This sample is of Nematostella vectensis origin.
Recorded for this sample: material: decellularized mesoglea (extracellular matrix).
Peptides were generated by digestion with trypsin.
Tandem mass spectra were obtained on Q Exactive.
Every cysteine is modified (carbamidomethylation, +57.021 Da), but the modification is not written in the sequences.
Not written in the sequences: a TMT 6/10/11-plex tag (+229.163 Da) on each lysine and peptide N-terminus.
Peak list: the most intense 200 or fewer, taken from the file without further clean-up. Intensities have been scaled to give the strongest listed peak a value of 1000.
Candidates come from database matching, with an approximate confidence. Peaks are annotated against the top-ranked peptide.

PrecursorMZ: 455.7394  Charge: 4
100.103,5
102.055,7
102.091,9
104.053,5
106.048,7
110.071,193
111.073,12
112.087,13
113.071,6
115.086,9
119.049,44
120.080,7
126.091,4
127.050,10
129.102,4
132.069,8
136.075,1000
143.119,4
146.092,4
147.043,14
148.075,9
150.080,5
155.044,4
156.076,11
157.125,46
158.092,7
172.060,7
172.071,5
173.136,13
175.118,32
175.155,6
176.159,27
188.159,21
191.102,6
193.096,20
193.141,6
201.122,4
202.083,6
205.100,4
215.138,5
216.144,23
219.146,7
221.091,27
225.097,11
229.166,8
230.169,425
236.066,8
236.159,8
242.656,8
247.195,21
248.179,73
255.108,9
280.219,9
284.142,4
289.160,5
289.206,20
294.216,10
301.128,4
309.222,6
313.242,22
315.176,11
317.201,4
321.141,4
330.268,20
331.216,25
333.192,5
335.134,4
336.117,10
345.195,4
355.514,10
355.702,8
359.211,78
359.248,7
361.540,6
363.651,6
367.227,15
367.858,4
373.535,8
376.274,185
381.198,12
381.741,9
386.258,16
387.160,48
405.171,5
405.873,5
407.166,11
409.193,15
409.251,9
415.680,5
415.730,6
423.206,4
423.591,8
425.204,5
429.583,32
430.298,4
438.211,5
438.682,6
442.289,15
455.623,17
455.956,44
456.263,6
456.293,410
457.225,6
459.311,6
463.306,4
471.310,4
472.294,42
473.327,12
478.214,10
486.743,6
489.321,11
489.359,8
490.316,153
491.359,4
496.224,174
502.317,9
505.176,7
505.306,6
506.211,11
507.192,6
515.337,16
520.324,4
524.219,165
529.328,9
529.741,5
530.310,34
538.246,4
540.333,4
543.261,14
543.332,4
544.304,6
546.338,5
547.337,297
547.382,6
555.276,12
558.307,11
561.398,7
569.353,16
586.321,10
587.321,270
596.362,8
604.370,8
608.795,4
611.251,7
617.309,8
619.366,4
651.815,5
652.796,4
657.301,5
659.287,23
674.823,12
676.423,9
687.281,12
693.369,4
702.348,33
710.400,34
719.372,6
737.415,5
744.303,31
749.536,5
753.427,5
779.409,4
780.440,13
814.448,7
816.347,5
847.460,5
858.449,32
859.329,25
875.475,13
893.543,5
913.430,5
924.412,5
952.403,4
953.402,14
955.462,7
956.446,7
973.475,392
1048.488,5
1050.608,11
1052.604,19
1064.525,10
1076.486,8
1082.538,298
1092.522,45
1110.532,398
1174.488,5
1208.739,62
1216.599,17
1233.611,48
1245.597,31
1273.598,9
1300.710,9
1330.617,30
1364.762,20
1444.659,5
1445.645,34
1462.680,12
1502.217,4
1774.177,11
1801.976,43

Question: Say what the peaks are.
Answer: 102.055 imm. E; 110.071 imm. H; 111.073 imm. H iso1; 112.087 imm. R-NH3; 136.075 imm. Y; 172.071 GN internal; 193.096 YG-CO internal; 221.091 YG internal; 230.169 whole tag; 301.128 HY internal; 331.216 a1; 335.134 YGN internal; 355.702 y4(2+); 359.211 b1; 359.248 y1-NH3; 373.535 y7(3+); 376.274 y1; 387.160 DDR internal; 409.193 RDH internal; 425.204 b8(3+); 472.294 b2; 490.316 y2; 524.219 DRDH internal; 529.328 y3-H2O; 530.310 y3-NH3; 547.337 y3; 587.321 b3; 608.795 y8-NH3(2+); 617.309 y8(2+); 657.301 b9-NH3(2+); 674.823 y9(2+); 693.369 y4-NH3; 702.348 b4; 710.400 y4; 847.460 y5; 858.449 b5; 955.462 b6-H2O; 956.446 b6-NH3; 973.475 b6; 1082.538 a7; 1092.522 b7-H2O; 1110.532 b7; 1233.611 y8; 1245.597 a8; 1273.598 b8; 1330.617 b9; 1444.659 b10

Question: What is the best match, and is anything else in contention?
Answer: ELDDRDHYGNK, probability 0.99

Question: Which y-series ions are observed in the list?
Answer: y1, y2, y3, y4, y5, y7, y8 and y9.

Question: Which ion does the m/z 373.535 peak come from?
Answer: m/z: 373.535 | Ion: y7(3+) | Description: the last 7 residues (RDHYGNK), charge 3+